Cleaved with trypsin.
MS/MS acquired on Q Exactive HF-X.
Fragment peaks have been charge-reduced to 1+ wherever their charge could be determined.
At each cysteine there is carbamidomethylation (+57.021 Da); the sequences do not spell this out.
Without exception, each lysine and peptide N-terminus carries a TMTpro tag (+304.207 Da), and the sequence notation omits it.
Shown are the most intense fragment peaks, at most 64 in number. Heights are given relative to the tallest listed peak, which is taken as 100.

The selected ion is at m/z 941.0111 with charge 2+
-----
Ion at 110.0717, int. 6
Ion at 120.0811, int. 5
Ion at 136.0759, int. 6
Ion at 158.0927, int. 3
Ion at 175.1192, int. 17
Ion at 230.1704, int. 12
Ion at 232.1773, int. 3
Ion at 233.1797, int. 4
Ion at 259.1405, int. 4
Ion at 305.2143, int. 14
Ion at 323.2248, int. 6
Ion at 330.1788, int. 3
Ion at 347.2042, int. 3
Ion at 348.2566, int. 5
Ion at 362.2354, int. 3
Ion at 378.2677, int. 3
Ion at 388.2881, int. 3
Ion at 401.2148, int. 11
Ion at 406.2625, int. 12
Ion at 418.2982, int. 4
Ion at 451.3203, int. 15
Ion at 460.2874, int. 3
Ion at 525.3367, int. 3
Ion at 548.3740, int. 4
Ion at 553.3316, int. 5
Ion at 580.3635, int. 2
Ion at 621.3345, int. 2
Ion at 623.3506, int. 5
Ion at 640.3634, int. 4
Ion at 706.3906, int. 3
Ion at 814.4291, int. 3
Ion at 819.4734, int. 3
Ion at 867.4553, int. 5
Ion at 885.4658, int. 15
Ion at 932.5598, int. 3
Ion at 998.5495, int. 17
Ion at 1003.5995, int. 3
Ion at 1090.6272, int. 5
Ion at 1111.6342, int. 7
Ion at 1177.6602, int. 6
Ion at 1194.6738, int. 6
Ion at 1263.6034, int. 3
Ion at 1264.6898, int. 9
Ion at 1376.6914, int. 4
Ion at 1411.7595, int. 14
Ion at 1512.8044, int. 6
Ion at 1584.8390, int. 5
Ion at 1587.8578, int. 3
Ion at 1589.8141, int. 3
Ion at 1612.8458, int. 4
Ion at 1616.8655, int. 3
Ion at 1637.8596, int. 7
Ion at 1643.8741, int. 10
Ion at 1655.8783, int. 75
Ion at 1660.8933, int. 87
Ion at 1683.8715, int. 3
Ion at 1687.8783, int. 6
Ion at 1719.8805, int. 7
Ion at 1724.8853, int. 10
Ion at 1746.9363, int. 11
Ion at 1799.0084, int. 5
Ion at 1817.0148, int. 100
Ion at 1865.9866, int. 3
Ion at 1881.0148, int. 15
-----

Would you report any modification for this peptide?
Yes, report oxidation on M9.

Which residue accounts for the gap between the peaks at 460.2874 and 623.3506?
Peak-to-peak difference 163.0632; matches tyrosine (Y), residue mass 163.0633.

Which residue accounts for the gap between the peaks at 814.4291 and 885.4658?
Between the peaks lies a gap of 71.0367, matching alanine (A), for which the residue mass is 71.0371.

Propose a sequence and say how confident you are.
* TFSSSALLM[Oxidation]YLATR (prob. 99%)

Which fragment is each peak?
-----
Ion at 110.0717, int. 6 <none>
Ion at 120.0811, int. 5 <immonium F>
Ion at 136.0759, int. 6 <immonium Y>
Ion at 158.0927, int. 3 <y1-17>
Ion at 175.1192, int. 17 <y1>
Ion at 230.1704, int. 12 <none>
Ion at 232.1773, int. 3 <none>
Ion at 233.1797, int. 4 <none>
Ion at 259.1405, int. 4 <y2-17>
Ion at 305.2143, int. 14 <whole tag>
Ion at 323.2248, int. 6 <none>
Ion at 330.1788, int. 3 <y3-17>
Ion at 347.2042, int. 3 <y3>
Ion at 348.2566, int. 5 <none>
Ion at 362.2354, int. 3 <none>
Ion at 378.2677, int. 3 <a1>
Ion at 388.2881, int. 3 <none>
Ion at 401.2148, int. 11 <none>
Ion at 406.2625, int. 12 <b1>
Ion at 418.2982, int. 4 <none>
Ion at 451.3203, int. 15 <none>
Ion at 460.2874, int. 3 <y4>
Ion at 525.3367, int. 3 <a2>
Ion at 548.3740, int. 4 <none>
Ion at 553.3316, int. 5 <b2>
Ion at 580.3635, int. 2 <none>
Ion at 621.3345, int. 2 <y11^2>
Ion at 623.3506, int. 5 <y5>
Ion at 640.3634, int. 4 <b3>
Ion at 706.3906, int. 3 <y6-64>
Ion at 814.4291, int. 3 <b5>
Ion at 819.4734, int. 3 <y7-64>
Ion at 867.4553, int. 5 <b6-18>
Ion at 885.4658, int. 15 <b6>
Ion at 932.5598, int. 3 <y8-64>
Ion at 998.5495, int. 17 <b7>
Ion at 1003.5995, int. 3 <y9-64>
Ion at 1090.6272, int. 5 <y10-64>
Ion at 1111.6342, int. 7 <b8>
Ion at 1177.6602, int. 6 <y11-64>
Ion at 1194.6738, int. 6 <b9-64>
Ion at 1263.6034, int. 3 <none>
Ion at 1264.6898, int. 9 <y12-64>
Ion at 1376.6914, int. 4 <none>
Ion at 1411.7595, int. 14 <y13-64>
Ion at 1512.8044, int. 6 <none>
Ion at 1584.8390, int. 5 <none>
Ion at 1587.8578, int. 3 <b12-18>
Ion at 1589.8141, int. 3 <none>
Ion at 1612.8458, int. 4 <none>
Ion at 1616.8655, int. 3 <none>
Ion at 1637.8596, int. 7 <none>
Ion at 1643.8741, int. 10 <none>
Ion at 1655.8783, int. 75 <none>
Ion at 1660.8933, int. 87 <none>
Ion at 1683.8715, int. 3 <none>
Ion at 1687.8783, int. 6 <none>
Ion at 1719.8805, int. 7 <none>
Ion at 1724.8853, int. 10 <none>
Ion at 1746.9363, int. 11 <none>
Ion at 1799.0084, int. 5 <none>
Ion at 1817.0148, int. 100 <none>
Ion at 1865.9866, int. 3 <none>
Ion at 1881.0148, int. 15 <precursor>
-----

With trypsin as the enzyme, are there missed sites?
Missed cleavages: none.

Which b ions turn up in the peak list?
b1, b2, b3, b5, b6, b7 and b8.

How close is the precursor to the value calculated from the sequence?
Theory gives m/z 941.0092; the error is then +2.0 ppm.